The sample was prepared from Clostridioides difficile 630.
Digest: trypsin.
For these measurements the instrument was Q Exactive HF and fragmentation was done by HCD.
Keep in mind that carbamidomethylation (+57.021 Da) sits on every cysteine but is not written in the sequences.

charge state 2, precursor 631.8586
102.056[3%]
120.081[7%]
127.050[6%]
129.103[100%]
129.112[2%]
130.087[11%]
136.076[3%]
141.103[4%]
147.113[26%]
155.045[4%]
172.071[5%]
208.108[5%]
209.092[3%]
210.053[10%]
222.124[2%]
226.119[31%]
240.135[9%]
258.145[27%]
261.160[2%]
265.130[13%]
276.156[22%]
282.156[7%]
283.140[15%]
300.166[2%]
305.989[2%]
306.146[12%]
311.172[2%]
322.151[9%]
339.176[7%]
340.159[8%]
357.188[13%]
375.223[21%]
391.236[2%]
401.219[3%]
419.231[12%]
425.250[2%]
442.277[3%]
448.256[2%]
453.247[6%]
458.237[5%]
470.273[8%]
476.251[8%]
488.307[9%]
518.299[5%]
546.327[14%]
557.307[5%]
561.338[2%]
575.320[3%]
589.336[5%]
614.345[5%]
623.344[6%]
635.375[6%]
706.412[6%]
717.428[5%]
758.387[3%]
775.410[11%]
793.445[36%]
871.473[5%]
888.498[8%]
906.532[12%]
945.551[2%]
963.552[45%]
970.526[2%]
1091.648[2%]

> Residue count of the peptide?
Length: 12 residues.

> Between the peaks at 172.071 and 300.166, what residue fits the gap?
The step is 128.095; lysine (K) has residue mass 128.095 and matches it.

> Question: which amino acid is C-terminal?
K (lysine).

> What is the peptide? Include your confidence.
GNKGISAFIVEK [99%]

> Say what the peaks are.
102.056: imm. E, 120.081: imm. F, 129.103: y1-H2O, 130.087: y1-NH3, 147.113: y1, 155.045: b2-NH3, 172.071: b2, 258.145: y2-H2O, 261.160: int. FI, 276.156: y2, 282.156: b3-H2O, 283.140: b3-NH3, 300.166: b3, 306.146: int. SAF, 339.176: b4-H2O, 340.159: b4-NH3, 357.188: b4, 375.223: y3, 419.231: int. ISAF, 442.277: a5, 453.247: b5-NH3, 470.273: b5, 488.307: y4, 546.327: y10^2+, 557.307: b6, 623.344: p-NH3^2+, 635.375: y5, 706.412: y6, 758.387: b8-NH3, 775.410: b8, 793.445: y7, 871.473: b9-NH3, 888.498: b9, 906.532: y8, 945.551: y9-H2O, 963.552: y9, 970.526: b10-NH3, 1091.648: y10

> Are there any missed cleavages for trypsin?
No cut occurred after K3, so the count is 1.

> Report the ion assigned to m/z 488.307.
m/z 488.307 is y4: the last 4 residues (IVEK), charge 1+.

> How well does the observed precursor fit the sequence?
The computed m/z is 631.8588; the error is therefore -0.3 ppm.